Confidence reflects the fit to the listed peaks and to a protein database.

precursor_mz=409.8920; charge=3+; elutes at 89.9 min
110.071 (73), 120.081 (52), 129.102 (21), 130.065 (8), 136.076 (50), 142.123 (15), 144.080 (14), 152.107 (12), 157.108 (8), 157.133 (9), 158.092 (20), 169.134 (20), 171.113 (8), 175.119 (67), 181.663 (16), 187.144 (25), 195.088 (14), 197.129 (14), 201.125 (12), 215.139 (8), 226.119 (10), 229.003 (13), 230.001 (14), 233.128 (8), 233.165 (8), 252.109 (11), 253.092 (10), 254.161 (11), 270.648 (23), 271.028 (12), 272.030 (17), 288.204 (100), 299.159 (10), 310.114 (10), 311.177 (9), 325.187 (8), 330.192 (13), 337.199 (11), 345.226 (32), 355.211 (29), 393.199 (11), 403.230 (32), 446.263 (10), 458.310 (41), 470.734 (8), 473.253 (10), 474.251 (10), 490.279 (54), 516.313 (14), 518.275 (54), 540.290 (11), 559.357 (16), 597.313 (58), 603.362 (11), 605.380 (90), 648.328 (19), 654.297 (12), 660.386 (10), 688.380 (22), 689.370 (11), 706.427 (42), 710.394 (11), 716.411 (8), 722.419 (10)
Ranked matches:
- RPTYIGHDLR, probability 0.99
Monoisotopic mass: 1226.6520 Da
Precursor mass error: +1.8 ppm
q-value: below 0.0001
Taxon: Mycobacterium tuberculosis
Measured neutral mass: 1226.654 Da
Order not shown by the fragments: R1-P2
Peak annotations: imm H at 110.071 | imm Y at 136.076 | y1-H2O at 157.108 | y1-NH3 at 158.092 | IG internal at 171.113 | y1 at 175.119 | GH internal at 195.088 | HD internal at 253.092 | b2 at 254.161 | y4++ at 270.648 | y2 at 288.204 | y5++ at 299.159 | GHD internal at 310.114 | b3-H2O at 337.199 | b3 at 355.211 | y3 at 403.230 | b8++ at 470.734 | a4 at 490.279 | b4 at 518.275 | y4 at 540.290 | y5 at 597.313 | a6 at 660.386 | b6 at 688.380 | y6 at 710.394
Apparently also in the isolation window: LTFLAVR (2+), giving b2 at 215.139 | y3 at 345.226 | y4 at 458.310 | y5 at 605.380 | y6 at 706.427

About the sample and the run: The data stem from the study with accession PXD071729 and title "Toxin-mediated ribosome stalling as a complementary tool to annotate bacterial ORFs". Species sampled: Mycobacterium tuberculosis H37Rv. Digestion was done with trypsin. Tandem mass spectra were obtained on Orbitrap Eclipse.